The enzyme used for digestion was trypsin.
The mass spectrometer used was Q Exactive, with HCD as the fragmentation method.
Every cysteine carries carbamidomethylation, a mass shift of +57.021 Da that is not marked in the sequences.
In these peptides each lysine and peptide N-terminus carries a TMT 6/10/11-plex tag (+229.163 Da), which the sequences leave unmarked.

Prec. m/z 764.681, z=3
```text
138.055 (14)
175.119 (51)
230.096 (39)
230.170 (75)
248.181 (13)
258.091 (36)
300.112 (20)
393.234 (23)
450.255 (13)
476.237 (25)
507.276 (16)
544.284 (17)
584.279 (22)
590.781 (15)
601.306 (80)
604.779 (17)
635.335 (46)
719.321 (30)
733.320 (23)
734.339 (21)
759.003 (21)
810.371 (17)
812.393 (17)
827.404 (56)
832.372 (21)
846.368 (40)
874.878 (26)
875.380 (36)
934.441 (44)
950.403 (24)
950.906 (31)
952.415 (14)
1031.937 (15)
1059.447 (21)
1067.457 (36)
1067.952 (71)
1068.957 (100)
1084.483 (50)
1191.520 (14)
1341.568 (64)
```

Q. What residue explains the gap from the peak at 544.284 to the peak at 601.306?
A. The residue matching the gap of 57.022 is glycine (G), residue mass 57.021.

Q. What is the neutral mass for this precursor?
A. Neutral mass = 3 × (m/z − 1.00728) = 2291.021 Da.

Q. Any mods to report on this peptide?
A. No modification to report.

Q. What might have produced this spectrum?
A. YGGQCRPCPCPEGPGSQR (firm)

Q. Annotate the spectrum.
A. {"175.119": "y1", "544.284": "y5", "601.306": "y6", "827.404": "y8", "1084.483": "y10", "1341.568": "y12", "950.403": "y17^2+", "393.234": "b1", "450.255": "b2", "507.276": "b3", "635.335": "b4", "476.237": "b6^2+", "604.779": "b8^2+", "733.320": "b10^2+", "846.368": "b12^2+", "874.878": "b13^2+", "584.279": "y6-NH3", "810.371": "y8-NH3", "1067.457": "y10-NH3", "934.441": "b6-NH3", "1191.520": "b8-NH3", "759.003": "p-NH3^3+", "230.096": "internal-PC-CO", "258.091": "internal-PC", "230.170": "tag ion", "875.380": "b13^2+ M+1", "950.906": "y17^2+ M+1"}